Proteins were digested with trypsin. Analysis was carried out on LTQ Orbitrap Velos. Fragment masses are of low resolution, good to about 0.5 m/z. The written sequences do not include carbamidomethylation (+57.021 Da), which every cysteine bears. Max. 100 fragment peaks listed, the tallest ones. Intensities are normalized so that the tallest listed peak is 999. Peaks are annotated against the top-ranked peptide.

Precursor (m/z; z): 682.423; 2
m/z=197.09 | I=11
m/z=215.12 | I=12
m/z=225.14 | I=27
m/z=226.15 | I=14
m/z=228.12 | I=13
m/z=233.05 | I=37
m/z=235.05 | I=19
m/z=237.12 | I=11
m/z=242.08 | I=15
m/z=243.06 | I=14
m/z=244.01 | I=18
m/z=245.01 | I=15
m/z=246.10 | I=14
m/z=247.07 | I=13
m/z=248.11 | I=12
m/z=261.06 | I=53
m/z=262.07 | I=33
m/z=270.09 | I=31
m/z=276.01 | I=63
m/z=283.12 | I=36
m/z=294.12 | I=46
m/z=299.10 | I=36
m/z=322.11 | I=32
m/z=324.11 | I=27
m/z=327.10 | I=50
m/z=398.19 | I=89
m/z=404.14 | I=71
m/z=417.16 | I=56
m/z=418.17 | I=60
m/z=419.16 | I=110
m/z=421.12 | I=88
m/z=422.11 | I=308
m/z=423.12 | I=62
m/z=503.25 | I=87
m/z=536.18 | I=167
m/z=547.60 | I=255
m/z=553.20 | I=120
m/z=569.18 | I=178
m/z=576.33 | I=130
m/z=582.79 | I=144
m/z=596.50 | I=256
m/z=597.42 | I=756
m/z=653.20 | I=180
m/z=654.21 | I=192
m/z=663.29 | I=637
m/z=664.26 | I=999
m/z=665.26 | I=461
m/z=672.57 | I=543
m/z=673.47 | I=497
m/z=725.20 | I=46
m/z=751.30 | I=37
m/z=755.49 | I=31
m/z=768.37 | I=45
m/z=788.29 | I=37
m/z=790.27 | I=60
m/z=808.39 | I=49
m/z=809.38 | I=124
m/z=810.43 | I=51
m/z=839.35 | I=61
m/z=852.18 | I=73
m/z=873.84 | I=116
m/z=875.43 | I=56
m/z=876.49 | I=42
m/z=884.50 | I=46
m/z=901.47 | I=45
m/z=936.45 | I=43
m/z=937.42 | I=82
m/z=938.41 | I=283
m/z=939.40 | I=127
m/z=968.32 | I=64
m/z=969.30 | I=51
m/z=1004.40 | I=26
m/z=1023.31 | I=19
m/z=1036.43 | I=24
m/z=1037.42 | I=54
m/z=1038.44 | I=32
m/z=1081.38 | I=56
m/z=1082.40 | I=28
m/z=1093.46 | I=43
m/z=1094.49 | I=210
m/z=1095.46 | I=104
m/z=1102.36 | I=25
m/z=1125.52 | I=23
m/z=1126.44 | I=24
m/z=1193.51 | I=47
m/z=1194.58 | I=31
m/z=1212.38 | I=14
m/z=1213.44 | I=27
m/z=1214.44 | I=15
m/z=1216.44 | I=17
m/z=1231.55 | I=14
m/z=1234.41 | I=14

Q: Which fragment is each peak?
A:
- 597.42: y(11) 2+
- 938.41: y(8)
- 596.50: y(5)
- 547.60: y(10) 2+
- 1094.49: y(10)
- 654.21: y(12) 2+
- 939.40: y(8) iso1
- 809.38: y(7)
- 1095.46: y(10) iso1
- 398.19: a(5)
- 968.32: b(10)
- 839.35: b(9)
- 1081.38: b(11)
- 1037.42: y(9)
- 810.43: y(7) iso1
- 327.10: b(4)
- 1193.51: y(11)
- 768.37: b(8)
- 751.30: b(8)-NH3
- 299.10: a(4)
- 283.12: y(2)
- 1038.44: y(9) iso1
- 270.09: b(3)
- 1194.58: y(11) iso1
- 1082.40: b(11) iso1
- 1213.44: b(12)
- 1214.44: b(12) iso1

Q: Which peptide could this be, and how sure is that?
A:
1. GIVGVENVAELK[+4.0251]K[+4.0251] (secure, 99%)

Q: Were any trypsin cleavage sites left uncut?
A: No missed cleavages.

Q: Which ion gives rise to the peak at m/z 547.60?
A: m/z 547.60, ion y(10) 2+, the last 10 residues (GVENVAELKK), charge 2+.